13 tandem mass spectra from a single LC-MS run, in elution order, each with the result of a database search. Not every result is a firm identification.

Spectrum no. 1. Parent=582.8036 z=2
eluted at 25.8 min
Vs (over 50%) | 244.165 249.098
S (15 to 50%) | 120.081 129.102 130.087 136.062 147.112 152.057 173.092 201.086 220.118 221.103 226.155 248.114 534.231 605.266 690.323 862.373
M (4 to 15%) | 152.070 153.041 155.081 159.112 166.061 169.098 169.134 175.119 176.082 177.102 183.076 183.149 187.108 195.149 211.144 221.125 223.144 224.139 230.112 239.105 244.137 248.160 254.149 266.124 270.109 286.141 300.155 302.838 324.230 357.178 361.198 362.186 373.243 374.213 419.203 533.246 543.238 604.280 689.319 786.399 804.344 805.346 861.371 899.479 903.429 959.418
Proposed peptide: QHLGDALADPK
Certainty: probable
Order not fixed by the main ion series: Q1-H2, G4-D9
Peak annotations: {"129.102": "y1-H2O+", "130.087": "y1-NH3+", "147.112": "y1+", "226.155": "y2-H2O+", "244.165": "y2+", "248.114": "b2-H2O+", "249.098": "b2-NH3+", "266.124": "b2+", "286.141": "internal-LGD", "300.155": "internal-DAL", "357.178": "internal-LGDA", "361.198": "b3-H2O+", "362.186": "b3-NH3+", "419.203": "b4-NH3+", "533.246": "b5-H2O+", "534.231": "b5-NH3+", "604.280": "b6-H2O+", "605.266": "b6-NH3+", "786.399": "y8+", "899.479": "y9+", "903.429": "b9-H2O+"}
Probably co-isolated: GFPGDGEEAQR (2+), giving y1+ 175.119, y3+ 374.213, y6+ 689.319, y7+ 804.344, y8+ 861.371

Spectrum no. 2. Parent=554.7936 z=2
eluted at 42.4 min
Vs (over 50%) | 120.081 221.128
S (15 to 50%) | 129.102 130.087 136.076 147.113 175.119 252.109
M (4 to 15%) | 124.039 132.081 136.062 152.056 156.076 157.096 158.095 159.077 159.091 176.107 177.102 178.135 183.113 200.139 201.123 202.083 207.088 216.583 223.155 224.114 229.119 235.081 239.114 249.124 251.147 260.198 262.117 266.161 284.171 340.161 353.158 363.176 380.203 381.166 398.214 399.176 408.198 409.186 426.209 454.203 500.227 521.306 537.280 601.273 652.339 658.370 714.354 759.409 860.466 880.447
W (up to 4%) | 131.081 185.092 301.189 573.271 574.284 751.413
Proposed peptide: TFTTHNFLK
Certainty: secure
Order not fixed by the main ion series: T1-F2, N6-F7
Peak annotations: {"120.081": "F immonium", "129.102": "y1-H2O+", "130.087": "y1-NH3+", "147.113": "y1+", "221.128": "a2+", "249.124": "b2+", "260.198": "y2+", "340.161": "internal-TTH", "353.158": "internal-THN", "399.176": "internal-HNF", "454.203": "internal-TTHN", "500.227": "internal-THNF", "521.306": "y4+", "658.370": "y5+", "860.466": "y7+"}

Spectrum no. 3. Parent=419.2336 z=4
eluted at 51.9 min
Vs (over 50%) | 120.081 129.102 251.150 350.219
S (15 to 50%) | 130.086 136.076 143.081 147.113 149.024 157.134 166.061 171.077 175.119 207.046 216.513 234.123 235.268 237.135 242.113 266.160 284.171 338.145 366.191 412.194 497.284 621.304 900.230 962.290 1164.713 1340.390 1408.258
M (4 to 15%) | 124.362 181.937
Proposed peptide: IHVFLATSALHAEHK
Certainty: probable
Order not fixed by the main ion series: I1-H2, L5-L10, H11-E13
Peak annotations: {"120.081": "F immonium", "129.102": "y1-H2O+", "130.086": "y1-NH3+", "147.113": "y1+", "237.135": "internal-HV", "251.150": "b2+", "266.160": "y2-H2O+", "284.171": "y2+", "338.145": "internal-HAE", "350.219": "b3+", "497.284": "b4+", "621.304": "y5+"}

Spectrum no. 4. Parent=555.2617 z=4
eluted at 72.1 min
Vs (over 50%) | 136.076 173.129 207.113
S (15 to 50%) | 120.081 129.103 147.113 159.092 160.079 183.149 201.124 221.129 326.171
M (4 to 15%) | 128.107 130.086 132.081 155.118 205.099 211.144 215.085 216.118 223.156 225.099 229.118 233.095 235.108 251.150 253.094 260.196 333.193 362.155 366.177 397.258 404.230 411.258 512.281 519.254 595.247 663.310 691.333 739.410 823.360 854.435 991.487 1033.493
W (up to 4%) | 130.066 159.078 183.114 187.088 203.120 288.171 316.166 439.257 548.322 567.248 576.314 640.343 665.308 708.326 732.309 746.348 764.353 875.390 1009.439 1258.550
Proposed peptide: TVMTFGVSHHLDETGSDAWK
Certainty: probable
Order not fixed by the main ion series: T1-V2, M3-H9, H10-E13, G15-S16
Peak annotations: {"120.081": "F immonium", "129.103": "y1-H2O+", "130.086": "y1-NH3+", "147.113": "y1+", "159.092": "W immonium", "173.129": "a2+", "183.114": "b2-H2O+", "201.124": "b2+", "316.166": "y2-NH3+", "333.193": "y2+", "362.155": "internal-SHH", "366.177": "internal-HLD", "404.230": "y3+", "519.254": "y4+", "663.310": "y6+", "746.348": "y7-H2O+", "764.353": "y7+", "875.390": "y8-H2O+", "1009.439": "y18++", "1258.550": "y11+"}
Probably co-isolated: AYPLDIHDVQDHLK (3+), giving b2+ 235.108, y2+ 260.196, y3+ 397.258, y4+ 512.281, y5+ 640.343, y6+ 739.410, y7+ 854.435

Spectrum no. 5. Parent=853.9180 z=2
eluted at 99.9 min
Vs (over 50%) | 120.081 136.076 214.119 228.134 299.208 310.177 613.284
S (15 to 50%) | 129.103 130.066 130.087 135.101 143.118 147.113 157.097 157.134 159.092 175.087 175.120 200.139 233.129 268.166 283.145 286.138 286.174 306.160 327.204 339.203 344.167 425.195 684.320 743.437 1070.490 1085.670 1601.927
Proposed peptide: VGGIFYGDTIASTDYK
Certainty: secure
Order not fixed by the main ion series: V1-G2, F5-Y6, G7-I10, S12-D14
Peak annotations: {"120.081": "F immonium", "129.103": "a2+", "130.087": "y1-NH3+", "136.076": "Y immonium", "147.113": "y1+", "157.097": "b2+", "214.119": "b3+", "228.134": "internal-GGI", "268.166": "internal-TIA-H2O", "286.174": "internal-TIA", "299.208": "a4+", "310.177": "y2+", "327.204": "b4+", "613.284": "y5+", "684.320": "y6+", "1070.490": "y10+"}

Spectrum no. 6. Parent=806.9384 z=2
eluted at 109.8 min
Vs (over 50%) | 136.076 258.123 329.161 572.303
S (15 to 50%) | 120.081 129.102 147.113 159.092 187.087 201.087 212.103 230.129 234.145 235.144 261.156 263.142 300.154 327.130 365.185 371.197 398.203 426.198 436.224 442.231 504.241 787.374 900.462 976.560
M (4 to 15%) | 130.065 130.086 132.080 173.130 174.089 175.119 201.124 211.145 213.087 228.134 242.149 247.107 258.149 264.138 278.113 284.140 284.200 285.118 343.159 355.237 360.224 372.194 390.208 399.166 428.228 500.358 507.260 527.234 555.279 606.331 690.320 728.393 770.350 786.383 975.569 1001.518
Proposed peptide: AWAVLATTAGVPDNVK
Certainty: secure
Order not fixed by the main ion series: A1-W2, L5-A6, T7-A9, G10-V11, P12-D13, N14-V15
Peak annotations: {"129.102": "y1-H2O+", "130.086": "y1-NH3+", "147.113": "y1+", "159.092": "W immonium", "228.134": "internal-AGV", "230.129": "a2+", "258.123": "b2+", "327.130": "internal-PDN", "329.161": "b3+", "360.224": "y3+", "426.198": "internal-VPDN", "428.228": "b4+", "442.231": "y9-NH3++", "555.279": "y5-NH3+", "572.303": "y5+", "728.393": "y7+", "1001.518": "y10+"}

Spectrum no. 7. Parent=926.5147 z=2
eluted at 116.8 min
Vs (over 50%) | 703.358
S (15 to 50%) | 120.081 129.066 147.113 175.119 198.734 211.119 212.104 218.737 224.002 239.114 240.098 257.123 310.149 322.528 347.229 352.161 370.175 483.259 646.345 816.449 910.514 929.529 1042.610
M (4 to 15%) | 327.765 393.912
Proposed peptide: QQAPNSAILLIGPSDSIK
Certainty: probable
Order not fixed by the main ion series: A3-I8, P13-D15, S16-I17
Peak annotations: {"147.113": "y1+", "212.104": "internal-PN", "239.114": "b2-H2O+", "240.098": "b2-NH3+", "257.123": "b2+", "310.149": "b3-H2O+", "347.229": "y3+", "370.175": "internal-APNS", "483.259": "internal-PNSAI", "646.345": "y6+", "703.358": "y7+", "816.449": "y8+", "929.529": "y9+", "1042.610": "y10+"}

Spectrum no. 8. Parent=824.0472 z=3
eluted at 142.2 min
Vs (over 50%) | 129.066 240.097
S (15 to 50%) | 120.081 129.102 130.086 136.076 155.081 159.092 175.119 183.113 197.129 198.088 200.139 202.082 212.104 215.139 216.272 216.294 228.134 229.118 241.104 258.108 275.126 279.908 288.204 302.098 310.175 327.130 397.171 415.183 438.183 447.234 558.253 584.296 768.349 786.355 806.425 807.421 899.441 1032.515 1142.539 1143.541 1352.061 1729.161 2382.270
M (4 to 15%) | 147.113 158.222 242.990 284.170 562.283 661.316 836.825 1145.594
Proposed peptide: (ac)-SQSNVEIGDEVQGWLSDHHYK
Certainty: probable
Order not fixed by the main ion series: S1-Q2, S3-V5, E6-Q12, G13-W14, S16-D17
Peak annotations: {"129.102": "y1-H2O+", "130.086": "y1-NH3+", "136.076": "Y immonium", "147.113": "y1+", "159.092": "W immonium", "240.097": "b2-H2O+", "258.108": "b2+", "302.098": "internal-GDE", "310.175": "y2+", "327.130": "b3-H2O+", "415.183": "internal-EIGD", "447.234": "y3+", "558.253": "b5+", "584.296": "y4+", "768.349": "y6-H2O+", "786.355": "y6+", "899.441": "y7+", "1142.539": "y9+", "1143.541": "y9+ isotope"}

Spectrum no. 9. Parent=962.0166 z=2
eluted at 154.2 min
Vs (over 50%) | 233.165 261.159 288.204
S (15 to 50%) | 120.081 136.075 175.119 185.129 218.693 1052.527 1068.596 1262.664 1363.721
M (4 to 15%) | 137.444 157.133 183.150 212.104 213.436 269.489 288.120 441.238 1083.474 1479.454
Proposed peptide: IFLADTPLYNISATDIR
Certainty: probable
Order not fixed by the main ion series: I1-F2, L3-D5, P7-L8, Y9-D15
Peak annotations: {"120.081": "F immonium", "136.075": "Y immonium", "157.133": "internal-LA-CO", "175.119": "y1+", "185.129": "internal-LA", "233.165": "a2+", "261.159": "b2+", "288.120": "internal-ADT", "288.204": "y2+", "1052.527": "y9+", "1262.664": "y11+", "1363.721": "y12+"}

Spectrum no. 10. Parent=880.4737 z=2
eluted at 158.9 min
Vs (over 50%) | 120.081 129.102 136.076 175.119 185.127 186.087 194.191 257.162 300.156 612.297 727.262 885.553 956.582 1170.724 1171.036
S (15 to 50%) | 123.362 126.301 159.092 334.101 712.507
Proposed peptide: ADM(ox)GGAATLAGALALAITR
Certainty: probable
Order not fixed by the main ion series: A1-A7, T8-L9, G11-T18
Peak annotations: {"175.119": "y1+", "186.087": "internal-GGA", "885.553": "y9+", "956.582": "y10+", "1170.724": "y12+"}

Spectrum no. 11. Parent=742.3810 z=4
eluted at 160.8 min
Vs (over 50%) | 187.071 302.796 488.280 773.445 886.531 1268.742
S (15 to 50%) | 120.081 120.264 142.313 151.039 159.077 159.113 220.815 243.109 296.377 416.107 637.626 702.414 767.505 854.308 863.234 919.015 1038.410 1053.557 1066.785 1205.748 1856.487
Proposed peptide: GEVNQVSVYDDFAHHPTAILATLEALR
Certainty: uncertain
Peak annotations: {"120.081": "F immonium", "159.077": "a2+", "187.071": "b2+", "488.280": "y4+", "702.414": "y6+", "773.445": "y7+", "886.531": "y8+", "1268.742": "y12+"}

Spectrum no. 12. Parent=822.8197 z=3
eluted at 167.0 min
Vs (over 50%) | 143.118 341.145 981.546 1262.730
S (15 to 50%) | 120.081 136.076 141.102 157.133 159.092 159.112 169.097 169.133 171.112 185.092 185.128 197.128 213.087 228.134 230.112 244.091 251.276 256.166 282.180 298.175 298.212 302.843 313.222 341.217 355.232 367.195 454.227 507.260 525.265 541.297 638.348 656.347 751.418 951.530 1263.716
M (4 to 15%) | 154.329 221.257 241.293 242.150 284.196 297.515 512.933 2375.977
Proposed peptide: AVGILPDQLALIPALPSLSHIATR
Certainty: uncertain
Peak annotations: {"143.118": "a2+", "171.112": "b2+", "228.134": "b3+", "282.180": "internal-IPA", "284.196": "internal-GIL", "298.175": "internal-LPS", "298.212": "internal-LAL", "313.222": "a4+", "341.145": "internal-PDQ", "341.217": "b4+", "454.227": "internal-LPDQ", "525.265": "internal-PDQLA", "638.348": "internal-PDQLAL", "981.546": "y9+"}

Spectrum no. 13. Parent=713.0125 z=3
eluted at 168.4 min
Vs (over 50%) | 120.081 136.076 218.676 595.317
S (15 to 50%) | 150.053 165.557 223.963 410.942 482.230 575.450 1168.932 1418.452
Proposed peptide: ELFSGFADYVLANDLGSYR
Certainty: uncertain
Peak annotations: {"120.081": "F immonium", "136.076": "Y immonium", "482.230": "y4+", "595.317": "y5+"}

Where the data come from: Species in the dataset: Candida albicans and Proteus mirabilis HI4320. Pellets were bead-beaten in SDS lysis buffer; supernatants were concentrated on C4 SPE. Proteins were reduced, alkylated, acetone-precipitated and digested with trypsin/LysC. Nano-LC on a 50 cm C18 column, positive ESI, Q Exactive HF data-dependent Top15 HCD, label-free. Proteins were cut into peptides with trypsin. MS used: Q Exactive HF.